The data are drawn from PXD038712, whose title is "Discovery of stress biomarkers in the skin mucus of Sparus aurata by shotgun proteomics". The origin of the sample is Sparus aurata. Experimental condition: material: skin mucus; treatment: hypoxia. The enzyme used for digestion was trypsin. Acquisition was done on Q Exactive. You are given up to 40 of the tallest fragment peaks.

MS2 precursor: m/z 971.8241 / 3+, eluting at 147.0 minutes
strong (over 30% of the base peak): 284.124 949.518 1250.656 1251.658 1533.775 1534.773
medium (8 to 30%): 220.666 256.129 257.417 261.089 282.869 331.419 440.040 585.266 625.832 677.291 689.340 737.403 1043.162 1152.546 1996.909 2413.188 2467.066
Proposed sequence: EMYTLGITNFPIPGEPGFPLNAMYIK, weak
Precursor neutral mass: 2912.450 Da
Explained peaks: 949.52 [y_8], 1250.66 [y_11], 625.83 [y_11++], 1533.78 [y_14], 261.09 [b_2], 1534.77 [b_14], 677.29 [b_6-H2O], 1152.55 [b_10-H2O], 284.12 [int. PGE], 585.27 [int. PGEPGF], 1251.66 [y_11 isotope]